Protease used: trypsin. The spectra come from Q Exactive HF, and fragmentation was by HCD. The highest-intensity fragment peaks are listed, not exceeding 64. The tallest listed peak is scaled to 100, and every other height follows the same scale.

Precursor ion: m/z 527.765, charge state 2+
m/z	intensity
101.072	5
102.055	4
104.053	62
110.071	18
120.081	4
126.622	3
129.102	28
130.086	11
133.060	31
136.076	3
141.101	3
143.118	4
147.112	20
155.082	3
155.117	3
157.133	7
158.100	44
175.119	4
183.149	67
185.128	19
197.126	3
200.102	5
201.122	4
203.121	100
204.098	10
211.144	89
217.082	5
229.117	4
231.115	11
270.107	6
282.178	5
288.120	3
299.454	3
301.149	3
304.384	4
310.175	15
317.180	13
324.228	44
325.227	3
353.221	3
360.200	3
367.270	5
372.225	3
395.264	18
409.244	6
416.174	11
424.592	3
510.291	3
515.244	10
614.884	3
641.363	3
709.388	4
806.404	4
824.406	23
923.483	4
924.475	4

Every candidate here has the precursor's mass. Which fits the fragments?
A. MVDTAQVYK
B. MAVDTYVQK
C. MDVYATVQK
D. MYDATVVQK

A, which is MVDTAQVYK. Per candidate, the matched b and y ions number 7 for A, 2 for B, 3 for C and 2 for D.

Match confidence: confident
Fragment matches: 101.072: imm(Q) | 104.053: imm(M) | 129.102: y1-H2O | 130.086: y1-NH3 | 136.076: imm(Y) | 147.112: y1 | 203.121: a2 | 231.115: b2 | 270.107: int(DTA-H2O) | 288.120: int(DTA) | 301.149: int(TAQ) | 310.175: y2 | 409.244: y3 | 416.174: int(DTAQ) | 709.388: y6 | 806.404: y7-H2O | 824.406: y7 | 923.483: y8